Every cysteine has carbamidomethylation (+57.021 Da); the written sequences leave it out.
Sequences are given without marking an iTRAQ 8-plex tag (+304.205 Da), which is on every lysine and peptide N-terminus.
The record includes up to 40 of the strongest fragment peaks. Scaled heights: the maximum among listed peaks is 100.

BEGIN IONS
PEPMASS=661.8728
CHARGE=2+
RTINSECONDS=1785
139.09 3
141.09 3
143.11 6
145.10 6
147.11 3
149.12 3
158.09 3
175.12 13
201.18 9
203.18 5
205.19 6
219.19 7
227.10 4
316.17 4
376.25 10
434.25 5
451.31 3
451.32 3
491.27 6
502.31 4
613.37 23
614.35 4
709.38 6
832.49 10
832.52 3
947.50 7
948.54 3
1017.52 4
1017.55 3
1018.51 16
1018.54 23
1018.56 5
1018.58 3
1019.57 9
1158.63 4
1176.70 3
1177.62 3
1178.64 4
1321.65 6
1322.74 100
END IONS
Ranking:
#1 ADSLSGLVTR, 0.90
Modifications: only the fixed ones
Elemental formula: C49[13C]7H99N16[15N]O19
Precursor mass error: -14.9 ppm
Bonds covered: 4 of 9
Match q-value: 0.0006
From protein: Laminin subunit gamma 2 (LAMC2, A0ABI7WG98)
Location: 876-885
Observed mass: 1321.731 Da
Order not shown by the fragments: S3-L7, V8-T9
Labelled peaks:
| m/z | ion |
|---|---|
| 175.12 | y1 |
| 832.49 | y8 |
| 947.50 | y9 |
| 376.25 | b1 |
| 948.54 | b7 |
| 158.09 | y1-NH3 |
| 614.35 | y6-H2O |
| 1322.74 | precursor |

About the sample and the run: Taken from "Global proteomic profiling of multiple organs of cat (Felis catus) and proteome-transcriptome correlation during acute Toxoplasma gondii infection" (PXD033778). This one is from Felis catus. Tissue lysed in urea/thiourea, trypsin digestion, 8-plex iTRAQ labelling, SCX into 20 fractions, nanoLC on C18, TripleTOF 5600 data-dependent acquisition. Experimental condition: time: 7 days post-infection. Proteolysis was carried out with trypsin. Analysis was carried out on TripleTOF 5600.